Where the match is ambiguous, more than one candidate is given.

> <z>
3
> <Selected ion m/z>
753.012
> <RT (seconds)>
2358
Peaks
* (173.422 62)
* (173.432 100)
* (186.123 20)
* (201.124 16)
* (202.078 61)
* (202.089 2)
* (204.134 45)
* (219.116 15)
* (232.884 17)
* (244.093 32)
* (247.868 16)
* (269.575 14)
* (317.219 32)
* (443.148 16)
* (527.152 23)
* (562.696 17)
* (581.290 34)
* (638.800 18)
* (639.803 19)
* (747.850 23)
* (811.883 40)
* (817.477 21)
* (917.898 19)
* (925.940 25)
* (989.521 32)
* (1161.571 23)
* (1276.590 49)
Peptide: GGEYDLGAAFDGDGDRNMVLGK (prob. 90%)
Monoisotopic mass: 2256.0117 Da
Share of listed intensity explained: 50%
Cleavages seen: 10 of 21
Order taken from the database: G1-E3, D5-L6, G7-A8, A9-F10, G12-D13, G14-D15, R16-V19, G21-K22
Annotated peaks: 1276.590 is y12 | 204.134 is y2 | 811.883 is y16++ | 581.290 is y11++ | 989.521 is y9 | 244.093 is b3 | 317.219 is y3 | 925.940 is y18++ | 1161.571 is y11 | 747.850 is y14++ | 817.477 is y7 | 186.123 is y2-H2O | 638.800 is y12++

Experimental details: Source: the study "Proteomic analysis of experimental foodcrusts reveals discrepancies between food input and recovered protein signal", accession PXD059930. Peptides were generated by digestion with trypsin. Mass spectrometer: Orbitrap Fusion. Fragmentation method: HCD.